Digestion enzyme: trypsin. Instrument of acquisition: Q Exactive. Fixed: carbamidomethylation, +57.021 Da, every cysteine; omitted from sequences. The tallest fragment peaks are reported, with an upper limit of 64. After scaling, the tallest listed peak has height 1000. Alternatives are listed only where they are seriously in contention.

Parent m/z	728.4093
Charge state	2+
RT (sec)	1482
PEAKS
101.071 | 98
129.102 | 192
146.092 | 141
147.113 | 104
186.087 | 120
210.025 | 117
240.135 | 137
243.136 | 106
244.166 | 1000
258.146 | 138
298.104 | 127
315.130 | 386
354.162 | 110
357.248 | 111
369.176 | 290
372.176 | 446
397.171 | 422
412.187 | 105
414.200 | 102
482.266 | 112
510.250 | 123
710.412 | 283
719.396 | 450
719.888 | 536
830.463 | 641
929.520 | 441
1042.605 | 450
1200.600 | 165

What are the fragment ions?
147.113 -> y1 +K, 244.166 -> y2 +P, 830.463 -> y7, 186.087 -> b2 +QG, 315.130 -> b3 +E, 414.200 -> b4 +V, 129.102 -> y1-H2O, 298.104 -> b3-NH3, 397.171 -> b4-NH3, 101.071 -> a1, 719.396 -> precursor-H2O^2, 719.888 -> precursor-NH3^2, 240.135 -> int. EK-H2O, 243.136 -> int. IE, 258.146 -> int. EK, 372.176 -> int. IEE

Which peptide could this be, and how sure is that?
QGEVIVSIEEKPK, 0.99

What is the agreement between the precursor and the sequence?
Calc. m/z 728.4063, error +4.1 ppm.

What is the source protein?
Nuclear autoantigenic sperm protein (NASP, P49321), residues 263 to 275.

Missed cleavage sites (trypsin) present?
No.

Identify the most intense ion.
The peak at m/z 244.166 is y2: the last 2 residues (PK), charge 1+.